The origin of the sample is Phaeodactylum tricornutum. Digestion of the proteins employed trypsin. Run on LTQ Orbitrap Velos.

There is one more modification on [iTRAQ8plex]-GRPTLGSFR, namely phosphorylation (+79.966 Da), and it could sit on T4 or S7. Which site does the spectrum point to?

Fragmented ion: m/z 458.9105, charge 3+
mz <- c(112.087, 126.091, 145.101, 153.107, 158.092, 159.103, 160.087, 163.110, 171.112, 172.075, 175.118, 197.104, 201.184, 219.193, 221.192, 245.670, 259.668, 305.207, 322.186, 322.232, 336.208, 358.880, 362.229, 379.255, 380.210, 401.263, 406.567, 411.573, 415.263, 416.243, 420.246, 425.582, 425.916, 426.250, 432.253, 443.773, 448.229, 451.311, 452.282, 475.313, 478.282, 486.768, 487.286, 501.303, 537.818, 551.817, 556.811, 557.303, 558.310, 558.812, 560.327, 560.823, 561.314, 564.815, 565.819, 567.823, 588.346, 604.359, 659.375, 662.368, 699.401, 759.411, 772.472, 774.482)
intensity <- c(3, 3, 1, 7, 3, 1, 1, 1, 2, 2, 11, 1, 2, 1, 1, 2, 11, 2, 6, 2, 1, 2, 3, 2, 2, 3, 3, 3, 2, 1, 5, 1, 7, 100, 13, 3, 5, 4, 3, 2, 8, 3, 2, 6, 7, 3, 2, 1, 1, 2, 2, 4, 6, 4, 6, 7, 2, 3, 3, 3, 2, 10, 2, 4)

S7 is the modified position, so the peptide reads [iTRAQ8plex]-GRPTLGS[Phospho]FR. For b5++ at 415.263 and b6++ at 443.773, S7 gives a match and placement on T4 gives none.

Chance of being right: 0.99
Peak assignments: 112.087 immonium R-NH3; 158.092 y1-NH3; 171.112 int LG; 175.118 y1; 259.668 b2++; 322.186 y2; 362.229 b1; 380.210 y7-H3PO4++; 415.263 b5++; 426.250 parent-H3PO4+++; 443.773 b6++; 448.229 y4-H3PO4; 478.282 b7-H3PO4++; 501.303 b2-NH3; 551.817 b8-H3PO4++; 561.314 y5-H3PO4; 662.368 y6-H3PO4; 699.401 b4-NH3; 759.411 y7-H3PO4